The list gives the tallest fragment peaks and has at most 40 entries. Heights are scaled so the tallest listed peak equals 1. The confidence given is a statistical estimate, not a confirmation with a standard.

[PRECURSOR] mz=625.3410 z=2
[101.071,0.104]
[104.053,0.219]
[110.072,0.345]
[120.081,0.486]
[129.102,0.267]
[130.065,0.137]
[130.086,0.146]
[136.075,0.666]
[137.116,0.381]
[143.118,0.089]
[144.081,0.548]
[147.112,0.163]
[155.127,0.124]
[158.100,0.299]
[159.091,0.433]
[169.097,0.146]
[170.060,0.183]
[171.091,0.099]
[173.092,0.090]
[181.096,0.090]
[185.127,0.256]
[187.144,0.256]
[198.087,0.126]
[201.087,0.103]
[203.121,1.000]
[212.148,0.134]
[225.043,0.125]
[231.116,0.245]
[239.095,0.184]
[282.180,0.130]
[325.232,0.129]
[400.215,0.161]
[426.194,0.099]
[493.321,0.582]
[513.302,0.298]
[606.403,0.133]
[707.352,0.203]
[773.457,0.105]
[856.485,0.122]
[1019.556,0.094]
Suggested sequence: MVYSYLPALGK[Label:13C(6)15N(2)]
Match confidence: 99%
Modifications: a heavy SILAC label on K11 | Error: +0.5 ppm | Intensity explained: 40% | Bonds covered: 6 of 10 | Protein match: SMC5-SMC6 complex localization factor protein 1 (SLF1, Q9BQI6) | Protein positions: 707-717 | Neutral mass: 1248.667 Da | Order taken from the database: M1-V2, Y3-Y5, P7-A8
Assignments:
203.121: a2
136.075: imm. Y
493.321: y5
137.116: y1-H2O
231.116: b2
104.053: imm. M
212.148: y2
606.403: y6
282.180: int. LPA
325.232: y3
155.127: y1
1019.556: y9

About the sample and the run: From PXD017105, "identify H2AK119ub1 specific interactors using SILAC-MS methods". Origin (species): Homo sapiens. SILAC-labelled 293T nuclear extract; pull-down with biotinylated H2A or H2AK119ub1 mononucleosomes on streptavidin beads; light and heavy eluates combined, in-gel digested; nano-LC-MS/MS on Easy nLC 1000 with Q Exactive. Sample details: strain: HEK293T; material: nuclear extract pull-down; extract: mononucleosome pull-down, in-gel digest; bait: H2AK119ub1 mononucleosome and unmodified H2A mononucleosome mixed. For digestion, trypsin was used. How were the spectra acquired? On Q Exactive, using HCD.